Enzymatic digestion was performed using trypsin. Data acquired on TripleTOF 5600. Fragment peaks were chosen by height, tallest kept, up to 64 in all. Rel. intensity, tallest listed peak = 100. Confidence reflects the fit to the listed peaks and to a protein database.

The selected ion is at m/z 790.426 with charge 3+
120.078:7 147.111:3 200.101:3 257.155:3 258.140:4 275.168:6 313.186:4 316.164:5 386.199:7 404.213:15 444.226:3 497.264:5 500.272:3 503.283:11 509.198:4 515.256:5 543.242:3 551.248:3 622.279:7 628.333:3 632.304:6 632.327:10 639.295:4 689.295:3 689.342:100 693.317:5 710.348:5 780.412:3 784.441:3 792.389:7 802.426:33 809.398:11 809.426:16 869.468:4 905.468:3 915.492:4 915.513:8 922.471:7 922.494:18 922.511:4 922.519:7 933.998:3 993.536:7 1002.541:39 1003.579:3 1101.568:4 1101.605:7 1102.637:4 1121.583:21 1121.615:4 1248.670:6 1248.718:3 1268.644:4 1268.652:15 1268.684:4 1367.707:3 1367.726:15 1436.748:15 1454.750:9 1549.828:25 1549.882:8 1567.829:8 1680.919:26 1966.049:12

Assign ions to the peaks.
- 120.078: imm(F)
- 147.111: y1
- 200.101: b3
- 257.155: y2-H2O
- 258.140: y2-NH3
- 275.168: y2
- 313.186: int IAQ
- 386.199: y3-H2O
- 404.213: y3
- 503.283: y4
- 509.198: b6-NH3
- 622.279: b7-NH3
- 632.327: y5
- 639.295: b7
- 689.342: y6
- 693.317: b8-NH3
- 710.348: b8
- 792.389: b9-NH3
- 802.426: y7
- 809.426: b9
- 905.468: b10-NH3
- 915.513: y8
- 922.494: b10
- 922.519: y17++
- 993.536: b11
- 1002.541: y9
- 1101.605: y10
- 1121.583: b12
- 1248.670: y11
- 1268.652: b13
- 1367.726: b14
- 1436.748: b15-H2O
- 1454.750: b15
- 1549.828: b16-H2O
- 1567.829: b16
- 1680.919: b17
- 1966.049: b20

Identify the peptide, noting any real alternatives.
AAGPDNLAVIAQFVSLLGEVEQK (prob. 99%)

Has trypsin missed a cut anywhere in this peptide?
No.

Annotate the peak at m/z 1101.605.
That's y10 at m/z 1101.605, in other words the last 10 residues (VSLLGEVEQK), charge 1+.

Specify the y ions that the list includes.
y1, y2, y3, y4, y5, y6, y7, y8, y9, y10, y11 and y17.

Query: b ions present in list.
b3, b7, b8, b9, b10, b11, b12, b13, b14, b15, b16, b17 and b20.